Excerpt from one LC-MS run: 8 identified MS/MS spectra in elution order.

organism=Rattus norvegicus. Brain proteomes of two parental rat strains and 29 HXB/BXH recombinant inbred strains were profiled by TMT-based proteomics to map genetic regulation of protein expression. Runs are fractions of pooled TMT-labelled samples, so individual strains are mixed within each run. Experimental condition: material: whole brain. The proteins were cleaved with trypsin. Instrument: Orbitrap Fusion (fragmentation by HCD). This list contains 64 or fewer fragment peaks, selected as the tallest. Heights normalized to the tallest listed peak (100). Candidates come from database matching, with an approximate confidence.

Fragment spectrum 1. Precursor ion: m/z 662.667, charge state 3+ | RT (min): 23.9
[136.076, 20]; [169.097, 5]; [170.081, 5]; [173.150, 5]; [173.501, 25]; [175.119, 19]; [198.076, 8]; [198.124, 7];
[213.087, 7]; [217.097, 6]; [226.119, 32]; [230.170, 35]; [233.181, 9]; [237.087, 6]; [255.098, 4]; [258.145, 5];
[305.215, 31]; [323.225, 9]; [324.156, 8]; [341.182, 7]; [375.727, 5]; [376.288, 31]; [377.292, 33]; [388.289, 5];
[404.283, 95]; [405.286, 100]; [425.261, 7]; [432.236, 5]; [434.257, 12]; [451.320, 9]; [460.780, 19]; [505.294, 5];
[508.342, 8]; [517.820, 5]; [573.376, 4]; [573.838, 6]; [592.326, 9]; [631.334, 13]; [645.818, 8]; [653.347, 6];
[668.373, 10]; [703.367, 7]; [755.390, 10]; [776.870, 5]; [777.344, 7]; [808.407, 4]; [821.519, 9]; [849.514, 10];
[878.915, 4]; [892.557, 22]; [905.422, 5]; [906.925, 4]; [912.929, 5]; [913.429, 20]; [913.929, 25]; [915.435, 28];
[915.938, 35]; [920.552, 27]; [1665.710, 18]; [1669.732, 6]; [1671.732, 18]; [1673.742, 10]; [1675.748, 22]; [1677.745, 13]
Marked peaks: y(1) +K(tmtpro) (451.320) | y(2) +G (508.342) | y(3) +C(cam) (668.373) | y(10)²⁺ (776.870) | b(1) +(tmtpro)-E (434.257) | b(2) +A (505.294) | b(3) +S (592.326) | b(4) +Y (755.390) | Imm-Y (136.076) | tag ion (305.215)
Ranking: {"(tmtpro)-EASYYRDEC(cam)GK(tmtpro)": 0.90}

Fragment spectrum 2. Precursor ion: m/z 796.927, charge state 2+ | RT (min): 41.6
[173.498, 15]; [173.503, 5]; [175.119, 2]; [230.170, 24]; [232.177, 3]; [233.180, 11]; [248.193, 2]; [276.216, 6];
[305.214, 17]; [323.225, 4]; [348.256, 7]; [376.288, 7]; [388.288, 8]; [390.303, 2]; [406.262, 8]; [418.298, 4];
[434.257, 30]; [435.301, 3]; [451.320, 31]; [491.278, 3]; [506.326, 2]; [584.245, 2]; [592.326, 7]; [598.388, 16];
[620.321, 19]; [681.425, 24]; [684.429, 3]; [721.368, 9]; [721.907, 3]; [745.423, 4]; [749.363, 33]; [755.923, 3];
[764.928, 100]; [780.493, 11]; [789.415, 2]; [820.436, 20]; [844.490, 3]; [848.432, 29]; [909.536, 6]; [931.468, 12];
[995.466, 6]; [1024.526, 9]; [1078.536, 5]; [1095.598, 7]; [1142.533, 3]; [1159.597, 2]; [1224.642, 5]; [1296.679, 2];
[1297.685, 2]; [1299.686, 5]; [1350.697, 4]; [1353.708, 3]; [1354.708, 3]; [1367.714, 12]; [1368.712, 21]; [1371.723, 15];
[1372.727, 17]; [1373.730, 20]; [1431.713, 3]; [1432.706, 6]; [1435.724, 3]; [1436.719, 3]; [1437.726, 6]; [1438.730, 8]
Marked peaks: y(1) +K(tmtpro) (451.320) | y(2) +F (598.388) | y(3) +M(ox) (745.423) | y(4) +V (844.490) | y(7) +GEE (1159.597) | b(1) +(tmtpro)-E (434.257) | b(2) +G (491.278) | b(3) +E (620.321) | b(4) +E (749.363) | b(5) +V (848.432) | b(6) +M(ox) (995.466) | b(7) +F (1142.533) | y(3)-CH4SO (681.425) | y(4)-CH4SO (780.493) | y(5)-CH4SO (909.536) | y(7)-CH4SO (1095.598) | b(6)-CH4SO (931.468) | b(7)-CH4SO (1078.536) | a(1) (406.262) | a(3) (592.326) | a(4) (721.368) | a(5) (820.436) | parent-CH4SO²⁺ (764.928) | tag ion (305.214)
Ranking: {"(tmtpro)-EGEEVM(ox)FK(tmtpro)": 0.99}

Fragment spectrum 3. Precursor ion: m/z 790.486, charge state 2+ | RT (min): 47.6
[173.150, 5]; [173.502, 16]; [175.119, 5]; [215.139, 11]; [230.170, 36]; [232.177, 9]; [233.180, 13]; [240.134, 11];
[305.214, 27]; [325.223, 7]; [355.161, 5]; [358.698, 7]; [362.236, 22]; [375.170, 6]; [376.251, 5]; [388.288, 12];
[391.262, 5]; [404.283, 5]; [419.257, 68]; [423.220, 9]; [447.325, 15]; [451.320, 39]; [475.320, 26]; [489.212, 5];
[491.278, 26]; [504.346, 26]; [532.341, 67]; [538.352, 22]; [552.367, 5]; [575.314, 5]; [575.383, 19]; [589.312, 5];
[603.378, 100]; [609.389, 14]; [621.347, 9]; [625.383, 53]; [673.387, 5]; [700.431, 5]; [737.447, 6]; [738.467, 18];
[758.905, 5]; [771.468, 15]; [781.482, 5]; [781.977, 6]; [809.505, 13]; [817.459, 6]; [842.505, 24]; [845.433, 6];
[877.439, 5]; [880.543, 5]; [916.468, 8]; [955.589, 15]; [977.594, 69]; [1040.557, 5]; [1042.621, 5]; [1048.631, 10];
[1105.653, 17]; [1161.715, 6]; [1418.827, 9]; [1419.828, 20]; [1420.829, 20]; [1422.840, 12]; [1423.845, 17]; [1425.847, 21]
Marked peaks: y(1) +K(tmtpro) (451.320) | y(2) +S (538.352) | y(3) +S (625.383) | y(4) +I (738.467) | y(5) +A (809.505) | y(6) +A (880.543) | y(7) +P (977.594) | y(8) +A (1048.631) | y(9) +L (1161.715) | b(1) +(tmtpro)-N (419.257) | b(2) +L (532.341) | b(3) +A (603.378) | b(4) +P (700.431) | b(5) +A (771.468) | b(6) +A (842.505) | b(7) +I (955.589) | b(8) +S (1042.621) | a(1) (391.262) | a(2) (504.346) | a(3) (575.383) | parent-H2O²⁺ (781.482) | parent-NH3²⁺ (781.977) | APA internal (240.134) | tag ion (305.214)
Ranking: {"(tmtpro)-NLAPAAISSK(tmtpro)": 0.99}

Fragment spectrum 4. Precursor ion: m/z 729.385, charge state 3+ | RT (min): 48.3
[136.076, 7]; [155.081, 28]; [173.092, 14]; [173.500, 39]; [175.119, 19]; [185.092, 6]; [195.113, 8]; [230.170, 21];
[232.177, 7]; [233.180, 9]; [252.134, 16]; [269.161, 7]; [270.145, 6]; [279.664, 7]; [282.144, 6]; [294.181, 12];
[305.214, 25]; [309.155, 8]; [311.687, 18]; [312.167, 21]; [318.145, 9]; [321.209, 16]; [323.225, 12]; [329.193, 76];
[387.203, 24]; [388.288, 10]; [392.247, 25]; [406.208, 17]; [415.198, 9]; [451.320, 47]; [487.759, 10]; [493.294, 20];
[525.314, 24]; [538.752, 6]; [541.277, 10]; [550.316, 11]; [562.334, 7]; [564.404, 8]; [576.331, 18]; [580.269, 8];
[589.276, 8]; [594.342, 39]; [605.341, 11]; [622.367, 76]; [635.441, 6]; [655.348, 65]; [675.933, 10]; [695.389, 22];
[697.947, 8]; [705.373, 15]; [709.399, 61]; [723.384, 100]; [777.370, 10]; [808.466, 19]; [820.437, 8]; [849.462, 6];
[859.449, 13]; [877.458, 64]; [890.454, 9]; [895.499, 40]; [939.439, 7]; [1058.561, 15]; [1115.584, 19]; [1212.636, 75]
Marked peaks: y(1) +R (175.119) | y(3) +PG (329.193) | y(5) +PV (525.314) | y(6) +P (622.367) | y(6)²⁺ (311.687) | y(7) +S (709.399) | y(8) +V (808.466) | y(9) +S (895.499) | y(10) +Y (1058.561) | y(11) +G (1115.584) | y(12) +P (1212.636) | y(13)²⁺ +P (655.348) | b(1) +(tmtpro)-S (392.247) | b(2) +T (493.294) | b(3) +T (594.342) | b(4) +E (723.384) | b(5) +P (820.437) | b(6) +G (877.458) | y(3)-NH3 (312.167) | y(6)-NH3 (605.341) | b(3)-H2O (576.331) | b(4)-H2O (705.373) | b(6)-H2O (859.449) | a(4) (695.389) | a(6) (849.462) | PG internal (155.081) | SP internal (185.092) | PP internal (195.113) | PGP internal (252.134) | SPP internal (282.144) | PPV internal (294.181) | GPPG internal (309.155) | PGY internal (318.145) | PGPPG internal (406.208) | PPGY internal (415.198) | Imm-Y (136.076) | tag ion (305.214)
Ranking: {"(tmtpro)-STTEPGPPGYSVSPPVPGR": 0.99}

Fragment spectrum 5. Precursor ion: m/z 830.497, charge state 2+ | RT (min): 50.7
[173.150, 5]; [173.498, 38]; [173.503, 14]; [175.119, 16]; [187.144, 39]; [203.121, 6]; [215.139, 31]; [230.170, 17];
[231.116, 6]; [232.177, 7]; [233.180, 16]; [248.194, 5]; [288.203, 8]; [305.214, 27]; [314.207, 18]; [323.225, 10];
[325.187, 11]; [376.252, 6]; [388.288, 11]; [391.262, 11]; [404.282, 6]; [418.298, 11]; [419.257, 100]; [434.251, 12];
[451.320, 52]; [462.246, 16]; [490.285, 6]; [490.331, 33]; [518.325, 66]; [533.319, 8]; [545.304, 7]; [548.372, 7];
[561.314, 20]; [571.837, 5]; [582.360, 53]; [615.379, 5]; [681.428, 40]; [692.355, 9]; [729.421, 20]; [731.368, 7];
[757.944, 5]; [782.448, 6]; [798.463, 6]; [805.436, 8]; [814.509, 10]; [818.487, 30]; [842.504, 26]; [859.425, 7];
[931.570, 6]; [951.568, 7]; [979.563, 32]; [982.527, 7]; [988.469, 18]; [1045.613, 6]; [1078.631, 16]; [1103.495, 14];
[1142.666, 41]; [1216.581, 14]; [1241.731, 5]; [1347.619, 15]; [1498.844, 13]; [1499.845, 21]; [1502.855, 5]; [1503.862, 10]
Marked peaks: y(1) +K(tmtpro) (451.320) | y(2) +M (582.360) | y(3) +V (681.428) | y(4) +H (818.487) | y(5) +L (931.570) | y(6) +N (1045.613) | y(7) +P (1142.666) | y(7)²⁺ (571.837) | y(8) +V (1241.731) | b(1) +(tmtpro)-N (419.257) | b(2) +V (518.325) | b(3) +P (615.379) | b(4) +N (729.421) | b(5) +L (842.504) | b(6) +H (979.563) | b(6)²⁺ (490.285) | b(7) +V (1078.631) | a(1) (391.262) | a(2) (490.331) | a(5) (814.509) | a(6) (951.568) | VM-CO internal (203.121) | VM internal (231.116) | PNL internal (325.187) | PNLH internal (462.246) | PNLHV internal (561.314) | PNLHVM internal (692.355) | tag ion (305.214)
Ranking: {"(tmtpro)-NVPNLHVMK(tmtpro)": 0.99}

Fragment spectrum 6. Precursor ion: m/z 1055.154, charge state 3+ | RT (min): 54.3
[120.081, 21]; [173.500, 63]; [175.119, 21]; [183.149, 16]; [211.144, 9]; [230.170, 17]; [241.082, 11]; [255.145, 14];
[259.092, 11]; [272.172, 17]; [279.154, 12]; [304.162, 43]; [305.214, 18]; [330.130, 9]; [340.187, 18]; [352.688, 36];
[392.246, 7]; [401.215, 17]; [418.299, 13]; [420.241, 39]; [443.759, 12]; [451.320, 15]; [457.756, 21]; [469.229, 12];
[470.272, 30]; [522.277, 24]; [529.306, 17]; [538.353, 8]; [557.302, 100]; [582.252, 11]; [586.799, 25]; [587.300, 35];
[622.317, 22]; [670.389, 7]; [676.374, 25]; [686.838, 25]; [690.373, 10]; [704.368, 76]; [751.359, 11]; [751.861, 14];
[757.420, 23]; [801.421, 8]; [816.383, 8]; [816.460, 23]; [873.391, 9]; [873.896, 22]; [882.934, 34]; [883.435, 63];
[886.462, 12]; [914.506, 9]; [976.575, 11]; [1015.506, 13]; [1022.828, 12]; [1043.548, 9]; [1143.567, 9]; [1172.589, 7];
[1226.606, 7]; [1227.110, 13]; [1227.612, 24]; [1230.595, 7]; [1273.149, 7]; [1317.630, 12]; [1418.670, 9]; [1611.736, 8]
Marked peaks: y(1) +R (175.119) | y(2) +P (272.172) | y(4) +PT (470.272) | y(6) +IS (670.389) | y(7) +S (757.420) | y(8) +E (886.462) | y(9) +E (1015.506) | y(10) +Q (1143.567) | y(11) +S (1230.595) | y(12) +S (1317.630) | y(13) +T (1418.670) | b(1) +(tmtpro)-D (420.241) | b(2) +H (557.302) | b(2)²⁺ (279.154) | b(3) +F (704.368) | b(3)²⁺ (352.688) | b(4) +P (801.421) | b(4)²⁺ (401.215) | b(5) +I (914.506) | b(5)²⁺ (457.756) | b(6) +E (1043.548) | b(6)²⁺ (522.277) | b(7) +E (1172.589) | b(7)²⁺ (586.799) | b(8)²⁺ +A (622.317) | b(9)²⁺ +E (686.838) | b(10)²⁺ +E (751.359) | b(12)²⁺ +ED (873.391) | y(2)-NH3 (255.145) | a(1) (392.246) | a(2) (529.306) | a(3) (676.374) | PI-CO internal (183.149) | PI internal (211.144) | EE-H2O internal (241.082) | EE internal (259.092) | EEA internal (330.130) | PIE internal (340.187) | PIEE internal (469.229) | Imm-F (120.081) | tag ion (305.214) | b(7)²⁺ isotope (587.300) | b(10)²⁺ isotope (751.861)
Ranking: {"(tmtpro)-DHFPIEEAEEEDTSSQEESISPTPR": 0.99}

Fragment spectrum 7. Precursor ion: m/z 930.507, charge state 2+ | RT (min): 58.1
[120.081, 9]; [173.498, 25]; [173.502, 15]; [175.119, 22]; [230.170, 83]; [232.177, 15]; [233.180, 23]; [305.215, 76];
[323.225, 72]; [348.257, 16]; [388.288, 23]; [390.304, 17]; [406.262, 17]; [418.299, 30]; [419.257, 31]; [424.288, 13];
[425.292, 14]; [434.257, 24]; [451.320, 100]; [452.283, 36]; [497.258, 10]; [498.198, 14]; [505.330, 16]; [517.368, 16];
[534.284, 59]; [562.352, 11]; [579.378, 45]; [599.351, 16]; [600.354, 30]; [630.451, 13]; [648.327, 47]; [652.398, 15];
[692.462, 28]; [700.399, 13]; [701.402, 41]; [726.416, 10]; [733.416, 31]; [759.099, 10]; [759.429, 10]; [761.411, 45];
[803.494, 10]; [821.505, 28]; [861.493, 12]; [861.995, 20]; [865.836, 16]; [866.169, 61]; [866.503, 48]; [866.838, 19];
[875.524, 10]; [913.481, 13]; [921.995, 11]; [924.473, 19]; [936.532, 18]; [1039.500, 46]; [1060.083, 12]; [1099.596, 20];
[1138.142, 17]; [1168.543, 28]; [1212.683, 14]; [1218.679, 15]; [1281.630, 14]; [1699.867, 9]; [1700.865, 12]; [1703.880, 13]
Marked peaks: y(1) +K(tmtpro) (451.320) | y(2) +Q (579.378) | y(3) +L (692.462) | y(4) +E (821.505) | y(5) +D (936.532) | y(6) +Y (1099.596) | y(7) +I (1212.683) | b(1) +(tmtpro)-N (419.257) | b(2) +D (534.284) | b(3) +N (648.327) | b(4) +I (761.411) | b(5) +Y (924.473) | b(6) +D (1039.500) | b(7) +E (1168.543) | b(8) +L (1281.630) | y(2)-NH3 (562.352) | y(4)-H2O (803.494) | a(4) (733.416) | parent-NH3²⁺ (921.995) | tag ion (305.215)
Ranking: {"(tmtpro)-NDNIYDELQK(tmtpro)": 0.99}

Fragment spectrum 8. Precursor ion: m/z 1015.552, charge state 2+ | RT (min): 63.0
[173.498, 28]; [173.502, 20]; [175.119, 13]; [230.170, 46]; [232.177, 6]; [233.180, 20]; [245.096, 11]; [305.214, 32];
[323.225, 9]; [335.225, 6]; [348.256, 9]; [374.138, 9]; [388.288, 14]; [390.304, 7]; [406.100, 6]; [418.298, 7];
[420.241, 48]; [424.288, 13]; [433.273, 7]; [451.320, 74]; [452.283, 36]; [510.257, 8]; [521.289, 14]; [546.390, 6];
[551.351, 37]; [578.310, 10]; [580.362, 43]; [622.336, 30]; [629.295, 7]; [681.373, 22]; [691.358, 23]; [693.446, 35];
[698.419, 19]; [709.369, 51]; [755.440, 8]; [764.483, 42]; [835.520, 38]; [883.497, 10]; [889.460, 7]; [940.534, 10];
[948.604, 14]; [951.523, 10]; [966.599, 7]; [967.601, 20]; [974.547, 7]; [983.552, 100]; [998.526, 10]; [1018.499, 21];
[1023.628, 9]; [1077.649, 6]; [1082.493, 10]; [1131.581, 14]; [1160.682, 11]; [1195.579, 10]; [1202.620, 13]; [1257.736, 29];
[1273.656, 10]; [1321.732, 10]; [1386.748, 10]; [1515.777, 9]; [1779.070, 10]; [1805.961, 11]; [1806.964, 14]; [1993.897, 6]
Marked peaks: y(1) +K(tmtpro) (451.320) | y(2) +E (580.362) | y(3) +L (693.446) | y(4) +A (764.483) | y(5) +A (835.520) | y(6) +L (948.604) | y(7) +E (1077.649) | y(9) +PM(ox) (1321.732) | b(1) +(tmtpro)-D (420.241) | b(2) +T (521.289) | b(3) +T (622.336) | b(4) +S (709.369) | b(7) +PM(ox)E (1082.493) | b(8) +L (1195.579) | y(8)-CH4SO (1160.682) | y(9)-CH4SO (1257.736) | b(4)-H2O (691.358) | b(6)-CH4SO (889.460) | b(7)-CH4SO (1018.499) | b(8)-CH4SO (1131.581) | b(9)-CH4SO (1202.620) | b(10)-CH4SO (1273.656) | b(11)-CH4SO (1386.748) | b(12)-CH4SO (1515.777) | a(4) (681.373) | parent-CH4SO²⁺ (983.552) | PM(ox)E internal (374.138) | PM(ox)ELAA internal (629.295) | tag ion (305.214)
Ranking: {"(tmtpro)-DTTSPM(ox)ELAALEK(tmtpro)": 0.99}